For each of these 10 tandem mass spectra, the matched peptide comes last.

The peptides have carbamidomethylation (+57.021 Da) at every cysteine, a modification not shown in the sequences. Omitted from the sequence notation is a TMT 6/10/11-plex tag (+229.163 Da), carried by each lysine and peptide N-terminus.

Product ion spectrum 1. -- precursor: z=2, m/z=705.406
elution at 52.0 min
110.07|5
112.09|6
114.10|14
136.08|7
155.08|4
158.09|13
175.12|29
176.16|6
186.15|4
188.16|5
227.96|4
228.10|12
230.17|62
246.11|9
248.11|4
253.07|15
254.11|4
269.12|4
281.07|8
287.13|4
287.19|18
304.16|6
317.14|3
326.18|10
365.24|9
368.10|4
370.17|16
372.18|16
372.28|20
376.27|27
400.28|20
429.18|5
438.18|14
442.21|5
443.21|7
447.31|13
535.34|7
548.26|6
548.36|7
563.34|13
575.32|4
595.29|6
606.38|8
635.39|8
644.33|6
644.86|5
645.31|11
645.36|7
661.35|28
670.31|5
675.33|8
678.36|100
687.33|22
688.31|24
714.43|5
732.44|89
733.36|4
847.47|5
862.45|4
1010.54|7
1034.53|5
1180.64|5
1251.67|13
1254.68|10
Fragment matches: b4 at 678.36; y5 at 732.44; whole tag at 230.17; y1 at 376.27; a2 at 372.28; b2 at 400.28; b1 at 287.19; y2 at 447.31; b3 at 563.34; y4 at 635.39; a3 at 535.34; immonium Y at 136.08; y3 at 548.36; y7 at 1010.54; b8 at 1034.53; y5-H2O at 714.43; y6 at 847.47; b6 at 862.45
Possible peptides:
  GLYDPSTAK (99%)

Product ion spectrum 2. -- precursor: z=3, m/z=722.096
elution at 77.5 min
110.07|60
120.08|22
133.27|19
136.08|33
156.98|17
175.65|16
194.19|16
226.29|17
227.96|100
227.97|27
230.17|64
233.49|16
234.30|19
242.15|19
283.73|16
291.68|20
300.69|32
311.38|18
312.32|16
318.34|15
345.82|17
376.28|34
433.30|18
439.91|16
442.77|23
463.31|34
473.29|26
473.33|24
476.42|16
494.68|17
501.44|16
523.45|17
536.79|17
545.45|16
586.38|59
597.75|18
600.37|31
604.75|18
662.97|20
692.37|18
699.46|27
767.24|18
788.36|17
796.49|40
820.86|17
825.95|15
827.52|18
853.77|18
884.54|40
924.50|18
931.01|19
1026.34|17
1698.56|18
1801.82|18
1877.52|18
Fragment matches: whole tag at 230.17; immonium H at 110.07; b4 at 586.38; y5 at 796.49; b7 at 884.54; y2 at 463.31; y1 at 376.28; y3++ at 300.69; y3 at 600.37; b5 at 699.46; b3 at 473.29; y3-H2O++ at 291.68; b6 at 827.52
Possible peptides:
  GSVIIQGLEEIPVHSK (99%)

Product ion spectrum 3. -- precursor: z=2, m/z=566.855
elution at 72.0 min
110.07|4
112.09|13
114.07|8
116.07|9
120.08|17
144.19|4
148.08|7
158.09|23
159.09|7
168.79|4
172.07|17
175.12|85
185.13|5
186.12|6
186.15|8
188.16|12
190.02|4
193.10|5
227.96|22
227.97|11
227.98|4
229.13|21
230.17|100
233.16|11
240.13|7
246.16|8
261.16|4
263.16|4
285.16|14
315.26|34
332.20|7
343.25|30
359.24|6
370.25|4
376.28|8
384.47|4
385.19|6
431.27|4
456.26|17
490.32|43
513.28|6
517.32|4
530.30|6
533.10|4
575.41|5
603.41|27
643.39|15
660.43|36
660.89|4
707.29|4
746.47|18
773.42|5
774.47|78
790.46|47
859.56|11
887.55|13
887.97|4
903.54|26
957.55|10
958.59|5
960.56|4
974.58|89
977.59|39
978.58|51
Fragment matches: whole tag at 230.17; y1 at 175.12; b5 at 774.47; y7 at 790.46; b2 at 490.32; b4 at 660.43; a1 at 315.26; b1 at 343.25; b3 at 603.41; y1-NH3 at 158.09; y2-NH3 at 229.13; a5 at 746.47; immonium F at 120.08; int(GN) at 172.07; y4-NH3 at 456.26; y6 at 643.39; int(IGN) at 285.16; b6 at 887.55; immonium R-NH3 at 112.09; int(FI-CO) at 233.16; a6 at 859.56; y2 at 246.16; y5 at 530.30; y5-NH3 at 513.28; y3 at 359.24; y7-NH3 at 773.42; int(LA) at 185.13; b7 at 958.59; a3 at 575.41; int(FI) at 261.16
Possible peptides:
  IFIGNLAR (99%)

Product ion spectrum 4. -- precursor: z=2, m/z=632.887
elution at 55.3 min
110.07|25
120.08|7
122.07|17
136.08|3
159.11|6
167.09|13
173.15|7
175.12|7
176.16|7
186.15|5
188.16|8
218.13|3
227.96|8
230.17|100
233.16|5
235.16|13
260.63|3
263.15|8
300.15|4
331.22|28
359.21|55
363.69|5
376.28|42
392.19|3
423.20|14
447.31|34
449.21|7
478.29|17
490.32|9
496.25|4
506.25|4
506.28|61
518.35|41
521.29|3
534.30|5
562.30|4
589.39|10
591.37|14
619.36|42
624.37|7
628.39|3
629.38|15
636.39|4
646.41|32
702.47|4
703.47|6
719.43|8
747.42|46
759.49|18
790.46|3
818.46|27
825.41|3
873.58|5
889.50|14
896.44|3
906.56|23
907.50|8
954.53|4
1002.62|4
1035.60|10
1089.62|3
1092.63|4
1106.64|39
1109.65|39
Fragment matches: whole tag at 230.17; b2 at 506.28; b1 at 359.21; b4 at 747.42; b3 at 619.36; y1 at 376.28; y3 at 518.35; y2 at 447.31; y4 at 646.41; a1 at 331.22; b5 at 818.46; y6 at 906.56; y5 at 759.49; a2 at 478.29; y4-NH3 at 629.38; b6 at 889.50; a3 at 591.37; a4 at 719.43; prec-NH3++ at 624.37; immonium F at 120.08; y4-H2O at 628.39; a5 at 790.46
Possible peptides:
  EFIQAAK (99%)

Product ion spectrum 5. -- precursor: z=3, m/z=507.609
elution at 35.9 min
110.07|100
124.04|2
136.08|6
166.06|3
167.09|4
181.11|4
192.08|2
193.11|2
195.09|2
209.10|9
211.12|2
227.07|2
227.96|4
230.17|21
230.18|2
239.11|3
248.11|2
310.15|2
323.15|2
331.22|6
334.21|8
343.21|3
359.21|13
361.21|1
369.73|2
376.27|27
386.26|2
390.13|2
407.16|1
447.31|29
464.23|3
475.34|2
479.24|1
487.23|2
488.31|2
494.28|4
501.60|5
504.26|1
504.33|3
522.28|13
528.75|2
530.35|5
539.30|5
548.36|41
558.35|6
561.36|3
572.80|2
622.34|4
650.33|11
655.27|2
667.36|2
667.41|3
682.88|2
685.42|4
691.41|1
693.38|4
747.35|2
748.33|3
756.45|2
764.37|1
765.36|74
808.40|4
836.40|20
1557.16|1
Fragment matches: immonium H at 110.07; b4 at 765.36; y3 at 548.36; y2 at 447.31; y1 at 376.27; whole tag at 230.17; b5 at 836.40; b1 at 359.21; b2 at 522.28; b3 at 650.33; int(AH) at 209.10; y4-H2O++ at 334.21; immonium Y at 136.08; a1 at 331.22; y3-H2O at 530.35; prec-H2O+++ at 501.60; int(AH-CO) at 181.11; a5 at 808.40; y4 at 685.42; a2 at 494.28; a3 at 622.34; y4-H2O at 667.41; int(HT) at 239.11; y4++ at 343.21; b4-NH3 at 748.33; y8-H2O++ at 572.80; int(AHT) at 310.15; y5-H2O++ at 369.73; b7-H2O++ at 528.75; b6++ at 487.23; y5 at 756.45; int(HT-CO) at 211.12; b4-H2O at 747.35; b2-H2O at 504.26; int(YQD) at 407.16
Possible peptides:
  EYQDAHTAK (99%)

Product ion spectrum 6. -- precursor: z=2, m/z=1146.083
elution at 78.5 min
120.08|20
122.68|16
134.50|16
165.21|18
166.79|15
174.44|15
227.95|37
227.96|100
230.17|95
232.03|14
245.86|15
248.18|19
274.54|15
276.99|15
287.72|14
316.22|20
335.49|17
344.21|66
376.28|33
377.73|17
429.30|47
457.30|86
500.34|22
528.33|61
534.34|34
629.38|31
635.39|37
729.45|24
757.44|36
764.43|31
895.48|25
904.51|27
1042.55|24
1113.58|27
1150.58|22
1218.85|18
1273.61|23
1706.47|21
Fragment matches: whole tag at 230.17; b2 at 457.30; b1 at 344.21; b3 at 528.33; a2 at 429.30; y4 at 635.39; b5 at 757.44; y3 at 534.34; y1 at 376.28; y5 at 764.43; b4 at 629.38; b6 at 904.51; y8 at 1113.58; y6 at 895.48; a5 at 729.45; y7 at 1042.55; y9 at 1273.61; a3 at 500.34; immonium F at 120.08; a1 at 316.22
Possible peptides:
  NLATQFNCAFMETSAK (99%)

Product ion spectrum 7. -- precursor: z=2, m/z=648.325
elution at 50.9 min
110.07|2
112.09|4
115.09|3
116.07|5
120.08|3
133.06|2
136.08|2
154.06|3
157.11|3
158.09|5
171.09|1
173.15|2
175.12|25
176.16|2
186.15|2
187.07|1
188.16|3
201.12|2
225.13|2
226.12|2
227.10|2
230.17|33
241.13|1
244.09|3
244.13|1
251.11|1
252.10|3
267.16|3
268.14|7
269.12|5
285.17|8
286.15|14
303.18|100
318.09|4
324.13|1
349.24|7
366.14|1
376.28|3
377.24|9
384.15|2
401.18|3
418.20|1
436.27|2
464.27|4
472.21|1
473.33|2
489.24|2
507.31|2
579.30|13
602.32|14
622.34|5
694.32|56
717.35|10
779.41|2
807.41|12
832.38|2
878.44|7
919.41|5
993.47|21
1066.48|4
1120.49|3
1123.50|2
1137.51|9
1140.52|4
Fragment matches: y2 at 303.18; b4 at 694.32; whole tag at 230.17; y1 at 175.12; b7 at 993.47; y2-NH3 at 286.15; y5 at 602.32; b3 at 579.30; b5 at 807.41; y6 at 717.35; b1 at 377.24; y2-H2O at 285.17; b6 at 878.44; a1 at 349.24; y1-NH3 at 158.09; y8 at 919.41; immonium R-NH3 at 112.09; b2 at 464.27; int(SDD) at 318.09; immonium F at 120.08; y1-H2O at 157.11; int(DQ) at 244.09; y3-NH3 at 401.18; a5 at 779.41; y4 at 489.24; a2 at 436.27; y7 at 832.38; int(AD) at 187.07; y4-NH3 at 472.21; y3 at 418.20
Possible peptides:
  FSDDIADQR (99%)

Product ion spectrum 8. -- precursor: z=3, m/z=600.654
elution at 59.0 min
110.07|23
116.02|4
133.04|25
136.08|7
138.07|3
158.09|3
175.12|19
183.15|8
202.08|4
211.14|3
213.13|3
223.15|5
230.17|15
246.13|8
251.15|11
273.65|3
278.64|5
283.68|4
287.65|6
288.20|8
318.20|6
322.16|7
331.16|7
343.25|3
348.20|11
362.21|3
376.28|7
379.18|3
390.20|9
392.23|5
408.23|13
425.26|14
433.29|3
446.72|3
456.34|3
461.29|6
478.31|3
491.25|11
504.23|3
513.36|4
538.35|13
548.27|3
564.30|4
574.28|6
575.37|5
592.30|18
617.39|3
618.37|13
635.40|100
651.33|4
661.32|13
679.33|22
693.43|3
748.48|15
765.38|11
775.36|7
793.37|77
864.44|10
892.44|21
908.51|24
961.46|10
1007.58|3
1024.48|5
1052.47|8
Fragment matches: y5 at 635.40; b5 at 793.37; immonium C(cam) at 133.04; y7 at 908.51; immonium H at 110.07; b4 at 679.33; b6 at 892.44; y1 at 175.12; b3 at 592.30; y6 at 748.48; whole tag at 230.17; y3 at 425.26; y5-NH3 at 618.37; b4-H2O at 661.32; y3-NH3 at 408.23; y4 at 538.35; int(PLH) at 348.20; int(LH) at 251.15; a5 at 765.38; b2 at 491.25; a6 at 864.44; b1 at 390.20; b7 at 1052.47; int(IP-CO) at 183.15; y2 at 288.20; b5-H2O at 775.36; int(IPLH) at 461.29; y5++ at 318.20; b3-H2O at 574.28; a7 at 1024.48; int(LH-CO) at 223.15; a4 at 651.33; int(SN) at 202.08; a3 at 564.30; a1 at 362.21; y3++ at 213.13; int(IP) at 211.14; y8 at 1007.58; y1-NH3 at 158.09
Possible peptides:
  CTTSNVCIPLHLR (99%)

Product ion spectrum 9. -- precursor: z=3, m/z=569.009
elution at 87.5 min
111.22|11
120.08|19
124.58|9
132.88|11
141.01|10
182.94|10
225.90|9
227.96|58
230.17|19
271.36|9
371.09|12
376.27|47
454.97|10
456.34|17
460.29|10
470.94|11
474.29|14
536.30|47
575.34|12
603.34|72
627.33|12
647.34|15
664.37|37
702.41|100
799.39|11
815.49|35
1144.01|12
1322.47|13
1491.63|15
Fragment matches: b4 at 702.41; b3 at 603.34; y1 at 376.27; y2 at 536.30; y3 at 664.37; b5 at 815.49; whole tag at 230.17; y3-NH3 at 647.34; b2 at 474.29; a3 at 575.34
Possible peptides:
  LMEVIILQCK (99%)

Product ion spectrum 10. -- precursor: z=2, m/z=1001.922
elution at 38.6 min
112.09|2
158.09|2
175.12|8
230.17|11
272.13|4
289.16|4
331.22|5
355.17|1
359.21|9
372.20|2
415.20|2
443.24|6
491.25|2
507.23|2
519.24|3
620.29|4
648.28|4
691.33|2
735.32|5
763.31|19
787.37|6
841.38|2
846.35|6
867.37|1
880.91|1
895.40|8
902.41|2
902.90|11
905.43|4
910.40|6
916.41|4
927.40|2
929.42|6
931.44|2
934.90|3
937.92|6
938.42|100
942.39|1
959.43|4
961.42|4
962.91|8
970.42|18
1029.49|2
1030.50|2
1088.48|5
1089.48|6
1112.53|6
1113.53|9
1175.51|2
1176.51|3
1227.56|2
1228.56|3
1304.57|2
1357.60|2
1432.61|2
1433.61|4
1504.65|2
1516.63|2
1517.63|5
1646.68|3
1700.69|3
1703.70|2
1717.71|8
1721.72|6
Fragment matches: b4 at 763.31; whole tag at 230.17; b1 at 359.21; y1 at 175.12; y4-CH4SO at 443.24; b5-CH4SO at 846.35; y7-CH4SO at 787.37; b7-CH4SO isotope at 1089.48; b7-CH4SO at 1088.48; a4 at 735.32; a1 at 331.22; y2 at 289.16; b6-CH4SO at 959.43; b3 at 648.28; y2-NH3 at 272.13; a3 at 620.29; y8-CH4SO at 916.41; b2 at 519.24; y9-CH4SO isotope at 1030.50; y1-NH3 at 158.09; y9-CH4SO at 1029.49; a2 at 491.25; immonium R-NH3 at 112.09; y3-CH4SO at 372.20; b8-CH4SO at 1175.51; b10-CH4SO at 1432.61; y4 at 507.23
Possible peptides:
  ECEDM(ox)IESQEAM(ox)NR (99%)

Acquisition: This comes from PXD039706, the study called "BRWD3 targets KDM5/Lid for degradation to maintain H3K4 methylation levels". The sample was obtained from Drosophila melanogaster. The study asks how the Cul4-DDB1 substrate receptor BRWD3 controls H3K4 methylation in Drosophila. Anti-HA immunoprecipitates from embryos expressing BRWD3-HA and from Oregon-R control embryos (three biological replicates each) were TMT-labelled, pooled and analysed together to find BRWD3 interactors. Enzyme: trypsin. For these measurements the instrument was Orbitrap Fusion and fragmentation was done by HCD.